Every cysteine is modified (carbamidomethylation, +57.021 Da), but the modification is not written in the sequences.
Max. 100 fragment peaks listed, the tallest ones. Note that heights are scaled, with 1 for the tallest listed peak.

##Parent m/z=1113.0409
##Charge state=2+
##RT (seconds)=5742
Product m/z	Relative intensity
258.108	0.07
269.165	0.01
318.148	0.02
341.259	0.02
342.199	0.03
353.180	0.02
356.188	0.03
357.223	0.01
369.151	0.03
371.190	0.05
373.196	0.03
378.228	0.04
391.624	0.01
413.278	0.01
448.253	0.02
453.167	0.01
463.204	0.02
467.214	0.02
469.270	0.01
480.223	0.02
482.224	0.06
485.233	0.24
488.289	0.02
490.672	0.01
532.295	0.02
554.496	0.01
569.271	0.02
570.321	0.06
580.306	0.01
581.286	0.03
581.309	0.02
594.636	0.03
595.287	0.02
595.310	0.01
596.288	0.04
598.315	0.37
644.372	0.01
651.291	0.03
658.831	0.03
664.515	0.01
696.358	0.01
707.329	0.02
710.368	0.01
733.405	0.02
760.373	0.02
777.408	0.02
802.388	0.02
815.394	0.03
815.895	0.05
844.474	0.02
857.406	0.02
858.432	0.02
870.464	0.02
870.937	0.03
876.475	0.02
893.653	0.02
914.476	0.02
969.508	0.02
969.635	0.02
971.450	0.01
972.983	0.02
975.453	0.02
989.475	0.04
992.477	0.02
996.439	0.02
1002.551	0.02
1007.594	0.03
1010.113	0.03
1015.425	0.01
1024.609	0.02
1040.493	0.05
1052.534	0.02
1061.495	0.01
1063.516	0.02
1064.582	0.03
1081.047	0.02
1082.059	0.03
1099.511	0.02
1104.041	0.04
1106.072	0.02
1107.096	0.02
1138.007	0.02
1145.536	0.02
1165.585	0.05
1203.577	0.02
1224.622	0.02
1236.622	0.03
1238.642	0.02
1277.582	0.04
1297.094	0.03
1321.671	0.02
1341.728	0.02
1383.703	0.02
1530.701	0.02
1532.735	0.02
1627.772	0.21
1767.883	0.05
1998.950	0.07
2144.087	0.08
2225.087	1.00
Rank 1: VQQELPFM(+15.99)ATENIIM(+15.99)AMVK
ID confidence: highly likely, 85%
Other contenders: VQQELPFM(+15.99)ATENIIMAM(+15.99)VK [less likely, 5%]
Modified residues: oxidation on M8 and oxidation on M15 | Chemical formula: C97H161N23O30S3 | Precursor error: -12.1 ppm | Explained intensity: 56% | Bond coverage: 9 of 18 | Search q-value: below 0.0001 | From protein: Adenylosuccinate lyase (ADSL, A3KN12) | Position in protein: 379-397
Peaks accounted for for the leading candidate:
353.18,int(QEL-H2O)
356.19,b3
371.19,int(QEL)
448.25,y4
463.20,int(IM(+15.99)AM)
467.21,b4-H2O
485.23,b4
570.32,a5
580.31,b5-H2O
581.29,b5-NH3
595.29,y5
598.32,b5
644.37,y6-CH4SO
870.94,y15++
971.45,b8-H2O
989.48,b8
1063.52,y18++
1081.05,p-CH4SO++
1104.04,p-H2O++
1165.59,y10
1236.62,y11
1530.70,y13
1627.77,y14
2225.09,p

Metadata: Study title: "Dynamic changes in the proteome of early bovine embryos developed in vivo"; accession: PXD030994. Sampled organism(s): Bos taurus. Recorded for this sample: strain: Holstein (donor dams); material: pooled embryos; setting: developed in vivo; time: blastocyst. For digestion, trypsin was used. For these measurements the instrument was timsTOF Pro.